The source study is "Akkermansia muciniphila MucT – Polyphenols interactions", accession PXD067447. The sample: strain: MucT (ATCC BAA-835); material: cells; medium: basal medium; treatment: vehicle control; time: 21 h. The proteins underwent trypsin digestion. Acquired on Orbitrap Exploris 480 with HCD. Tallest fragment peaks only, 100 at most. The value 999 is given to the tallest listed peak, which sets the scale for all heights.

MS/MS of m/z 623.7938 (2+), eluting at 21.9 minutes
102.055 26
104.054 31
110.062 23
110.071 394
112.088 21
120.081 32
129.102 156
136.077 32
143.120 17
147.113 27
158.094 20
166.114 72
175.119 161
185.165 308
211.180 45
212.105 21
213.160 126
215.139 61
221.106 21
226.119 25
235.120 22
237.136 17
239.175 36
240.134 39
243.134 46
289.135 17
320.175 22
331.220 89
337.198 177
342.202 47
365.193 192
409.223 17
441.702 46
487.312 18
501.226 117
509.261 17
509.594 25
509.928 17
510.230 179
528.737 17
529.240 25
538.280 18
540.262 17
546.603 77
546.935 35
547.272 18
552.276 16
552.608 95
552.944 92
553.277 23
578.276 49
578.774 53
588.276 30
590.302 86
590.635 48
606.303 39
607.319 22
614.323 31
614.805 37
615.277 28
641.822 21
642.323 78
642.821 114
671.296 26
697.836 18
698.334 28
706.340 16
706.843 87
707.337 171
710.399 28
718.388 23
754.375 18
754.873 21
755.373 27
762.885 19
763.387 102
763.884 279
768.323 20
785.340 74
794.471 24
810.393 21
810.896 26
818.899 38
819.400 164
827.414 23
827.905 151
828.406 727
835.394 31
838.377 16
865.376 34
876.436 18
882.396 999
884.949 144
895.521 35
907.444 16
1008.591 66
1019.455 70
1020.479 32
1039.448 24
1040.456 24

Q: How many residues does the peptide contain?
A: 11 amino acid residues.

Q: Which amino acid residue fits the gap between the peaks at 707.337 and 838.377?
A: Peak-to-peak difference 131.040; matches methionine (M), residue mass 131.040.

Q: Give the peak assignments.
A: {"y1 +R": 175.119, "y3 +SF": 409.223, "y4 +M": 540.262, "y5 +M": 671.296, "y6 +N": 785.340, "y7 +P": 882.396, "y7++": 441.702, "y8 +H": 1019.455, "y8++": 510.230, "y10++ +GV": 588.276, "b4": 365.193, "b7 +PNM": 707.337, "b8 +M": 838.377, "y1-NH3": 158.094, "y6-NH3": 768.323, "y7-NH3": 865.376, "y8-H2O++": 501.226, "a4": 337.198, "parent-NH3++": 615.277, "Imm-M": 104.054, "Imm-H": 110.071, "Imm-R-NH3": 112.088, "Imm-F": 120.081}

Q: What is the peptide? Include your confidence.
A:
  AGVHPNMMSFR | 99%

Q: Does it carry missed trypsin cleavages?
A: Zero missed sites.

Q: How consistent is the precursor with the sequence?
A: The m/z should be 623.7946 in theory, so the error is -1.3 ppm.

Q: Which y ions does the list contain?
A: y1, y3, y4, y5, y6, y7, y8 and y10.